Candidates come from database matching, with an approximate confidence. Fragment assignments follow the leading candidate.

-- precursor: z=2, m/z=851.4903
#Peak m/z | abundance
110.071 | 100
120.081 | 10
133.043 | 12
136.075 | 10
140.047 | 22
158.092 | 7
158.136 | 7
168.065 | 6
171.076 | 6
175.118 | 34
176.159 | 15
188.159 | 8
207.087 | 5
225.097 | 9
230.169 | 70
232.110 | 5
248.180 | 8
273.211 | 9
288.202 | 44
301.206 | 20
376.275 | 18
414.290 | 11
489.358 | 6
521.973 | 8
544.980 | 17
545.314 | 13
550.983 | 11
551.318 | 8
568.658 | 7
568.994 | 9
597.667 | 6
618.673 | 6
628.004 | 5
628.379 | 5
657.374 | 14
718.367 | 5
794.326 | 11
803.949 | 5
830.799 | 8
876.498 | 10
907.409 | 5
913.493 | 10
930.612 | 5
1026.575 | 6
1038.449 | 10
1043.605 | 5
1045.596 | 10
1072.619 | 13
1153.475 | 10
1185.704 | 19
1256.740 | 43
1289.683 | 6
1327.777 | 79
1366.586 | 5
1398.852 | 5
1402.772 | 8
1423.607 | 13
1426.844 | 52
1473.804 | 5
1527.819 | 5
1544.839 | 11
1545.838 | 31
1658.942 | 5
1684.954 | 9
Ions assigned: 175.118 y1 +R, 1045.596 y10, 301.206 b1 +[TMT6plex]-A, 414.290 b2 +L, 657.374 b4 +QD, 913.493 b7 +QAG, 1026.575 b8 +I, 158.092 y1-NH3, 273.211 a1, 230.169 tag ion
Interpretation: [TMT6plex]-ALQDQAGILSLTSR
Posterior probability: 90%
Also possible: none in contention
Modifications: a TMT 6/10/11-plex tag on the N-terminus; Bond coverage: 6 of 13; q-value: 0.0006; Protein match: Ornithine aminotransferase (NEMVEDRAFT_v1g159041, A7RIC3); Residues: 91-104; Stretches of unproven order: Q3-D4, Q5-G7, L9-S13

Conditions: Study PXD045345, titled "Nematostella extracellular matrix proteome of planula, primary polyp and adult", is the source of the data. Species: Nematostella vectensis. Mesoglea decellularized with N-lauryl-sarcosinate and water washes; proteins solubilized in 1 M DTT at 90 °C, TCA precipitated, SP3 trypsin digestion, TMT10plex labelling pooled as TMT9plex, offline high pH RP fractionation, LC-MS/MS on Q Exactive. Recorded for this sample: material: decellularized mesoglea (extracellular matrix). Peptides were generated by digestion with trypsin. Analysis was carried out on Q Exactive.